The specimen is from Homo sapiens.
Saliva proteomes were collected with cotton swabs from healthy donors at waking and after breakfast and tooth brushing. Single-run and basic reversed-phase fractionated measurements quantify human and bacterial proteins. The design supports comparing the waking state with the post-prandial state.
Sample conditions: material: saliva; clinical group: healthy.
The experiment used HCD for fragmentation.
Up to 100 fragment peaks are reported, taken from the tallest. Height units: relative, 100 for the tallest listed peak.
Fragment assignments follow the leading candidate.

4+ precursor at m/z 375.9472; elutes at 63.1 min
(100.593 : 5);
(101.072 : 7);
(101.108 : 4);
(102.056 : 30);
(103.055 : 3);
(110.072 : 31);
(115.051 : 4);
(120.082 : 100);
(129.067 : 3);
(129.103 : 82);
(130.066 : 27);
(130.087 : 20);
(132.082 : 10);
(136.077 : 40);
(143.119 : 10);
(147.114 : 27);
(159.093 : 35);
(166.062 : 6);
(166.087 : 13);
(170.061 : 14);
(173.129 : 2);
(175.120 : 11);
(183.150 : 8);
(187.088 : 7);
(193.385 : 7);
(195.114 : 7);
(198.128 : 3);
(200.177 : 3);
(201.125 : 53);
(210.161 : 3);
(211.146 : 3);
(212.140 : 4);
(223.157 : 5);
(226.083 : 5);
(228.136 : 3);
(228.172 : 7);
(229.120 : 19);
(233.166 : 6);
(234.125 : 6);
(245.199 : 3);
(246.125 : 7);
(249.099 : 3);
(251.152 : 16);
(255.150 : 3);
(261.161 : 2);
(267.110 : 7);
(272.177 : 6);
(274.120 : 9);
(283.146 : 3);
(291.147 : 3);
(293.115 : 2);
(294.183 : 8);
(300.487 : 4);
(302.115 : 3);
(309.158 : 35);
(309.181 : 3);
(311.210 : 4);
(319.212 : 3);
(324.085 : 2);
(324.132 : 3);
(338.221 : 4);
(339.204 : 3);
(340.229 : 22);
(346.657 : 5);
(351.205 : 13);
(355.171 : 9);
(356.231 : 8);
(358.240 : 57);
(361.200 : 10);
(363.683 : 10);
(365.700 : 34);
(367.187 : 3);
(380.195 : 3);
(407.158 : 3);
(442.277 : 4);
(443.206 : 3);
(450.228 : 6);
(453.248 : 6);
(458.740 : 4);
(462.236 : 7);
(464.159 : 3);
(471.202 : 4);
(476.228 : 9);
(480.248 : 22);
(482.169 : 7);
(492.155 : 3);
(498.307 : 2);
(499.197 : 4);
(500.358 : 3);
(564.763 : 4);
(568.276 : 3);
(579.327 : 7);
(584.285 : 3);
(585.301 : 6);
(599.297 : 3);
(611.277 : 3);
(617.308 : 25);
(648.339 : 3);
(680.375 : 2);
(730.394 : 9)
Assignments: 147.114 -> y1 | 294.183 -> y2 | 351.205 -> y3 | 480.248 -> y4 | 617.308 -> y5 | 309.158 -> y5^2 | 730.394 -> y6 | 365.700 -> y6^2 | 458.740 -> y7^2 | 228.172 -> b2 | 356.231 -> b3 | 585.301 -> b5 | 129.103 -> y1-H2O | 130.087 -> y1-NH3 | 462.236 -> y4-H2O | 599.297 -> y5-H2O | 450.228 -> y7-NH3^2 | 564.763 -> y9-NH3^2 | 210.161 -> b2-H2O | 211.146 -> b2-NH3 | 338.221 -> b3-H2O | 339.204 -> b3-NH3 | 453.248 -> b4-NH3 | 568.276 -> b5-NH3 | 101.108 -> a1 | 200.177 -> a2 | 324.132 -> internal HEG | 380.195 -> internal LHE | 471.202 -> internal HEGF | 101.072 -> Q immonium | 102.056 -> E immonium | 110.072 -> H immonium | 120.082 -> F immonium | 159.093 -> W immonium
First choice: KVQNDWLHEGFK, almost certain
Modified residues: none; Monoisotopic mass: 1499.7521 Da; Precursor error: +5.0 ppm; Share of listed intensity explained: 51%; Bonds covered: 9 of 11; Precursor neutral mass: 1499.760 Da